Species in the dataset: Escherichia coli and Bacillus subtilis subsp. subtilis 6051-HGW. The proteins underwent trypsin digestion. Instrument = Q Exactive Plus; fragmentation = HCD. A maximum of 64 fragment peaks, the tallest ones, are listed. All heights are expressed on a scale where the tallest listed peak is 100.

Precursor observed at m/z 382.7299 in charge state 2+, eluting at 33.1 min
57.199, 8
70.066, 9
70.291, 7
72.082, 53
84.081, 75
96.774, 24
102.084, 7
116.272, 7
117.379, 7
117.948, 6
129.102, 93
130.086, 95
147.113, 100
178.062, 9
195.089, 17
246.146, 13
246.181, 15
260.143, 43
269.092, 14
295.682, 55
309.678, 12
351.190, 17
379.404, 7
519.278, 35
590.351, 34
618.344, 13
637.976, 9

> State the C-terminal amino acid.
K, lysine.

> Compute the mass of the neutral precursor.
From (m/z − 1.00728) × 2 we get 763.445 Da.

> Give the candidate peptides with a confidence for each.
GHRPAVK
Match confidence: 0.95
Competing matches: none

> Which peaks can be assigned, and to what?
147.113 = y1, 130.086 = y1-17, 129.102 = y1-18, 84.081 = immonium K-17, 72.082 = immonium V, 260.143 = b5^2, 519.278 = b5, 590.351 = a6, 351.190 = b3, 195.089 = b2, 246.181 = y2, 618.344 = b6, 309.678 = b6^2, 70.066 = immonium P

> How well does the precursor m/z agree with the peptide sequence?
From the calculated m/z, 382.7299, an error of -0.1 ppm follows.